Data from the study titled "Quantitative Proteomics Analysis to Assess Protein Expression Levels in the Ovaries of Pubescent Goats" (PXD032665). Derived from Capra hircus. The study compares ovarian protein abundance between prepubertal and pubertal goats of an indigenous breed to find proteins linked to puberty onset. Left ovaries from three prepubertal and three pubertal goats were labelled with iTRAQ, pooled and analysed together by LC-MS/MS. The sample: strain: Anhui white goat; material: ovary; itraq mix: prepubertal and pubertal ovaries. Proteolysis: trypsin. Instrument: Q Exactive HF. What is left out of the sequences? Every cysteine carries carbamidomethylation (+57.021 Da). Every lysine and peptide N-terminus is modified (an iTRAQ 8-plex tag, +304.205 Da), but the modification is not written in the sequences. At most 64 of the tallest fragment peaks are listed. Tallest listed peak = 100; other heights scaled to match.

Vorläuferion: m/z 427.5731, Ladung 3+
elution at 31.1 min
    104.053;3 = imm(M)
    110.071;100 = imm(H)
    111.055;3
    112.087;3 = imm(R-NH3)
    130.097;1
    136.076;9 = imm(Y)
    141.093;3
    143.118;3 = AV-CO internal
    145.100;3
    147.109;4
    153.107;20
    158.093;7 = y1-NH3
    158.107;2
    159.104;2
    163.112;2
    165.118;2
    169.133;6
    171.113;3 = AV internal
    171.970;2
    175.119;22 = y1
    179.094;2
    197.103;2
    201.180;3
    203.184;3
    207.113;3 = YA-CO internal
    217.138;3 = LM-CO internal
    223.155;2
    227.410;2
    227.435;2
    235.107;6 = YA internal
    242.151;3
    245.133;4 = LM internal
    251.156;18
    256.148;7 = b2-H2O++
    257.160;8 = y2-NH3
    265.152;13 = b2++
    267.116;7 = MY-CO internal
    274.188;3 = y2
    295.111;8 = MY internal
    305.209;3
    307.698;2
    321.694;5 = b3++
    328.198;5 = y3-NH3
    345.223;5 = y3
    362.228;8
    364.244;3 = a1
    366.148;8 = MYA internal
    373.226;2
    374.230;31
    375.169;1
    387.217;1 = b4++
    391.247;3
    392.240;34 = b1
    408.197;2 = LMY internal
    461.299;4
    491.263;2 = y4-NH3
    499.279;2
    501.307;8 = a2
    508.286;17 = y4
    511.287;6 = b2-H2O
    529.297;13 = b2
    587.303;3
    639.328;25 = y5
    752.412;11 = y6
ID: SHLMYAVR - 99%
Elemental formula: C50[13C]7H93N16[15N]O14S | Calculated mass: 1279.7014 Da | Bond coverage: 7 of 7 | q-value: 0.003 | Observed mass: 1279.697 Da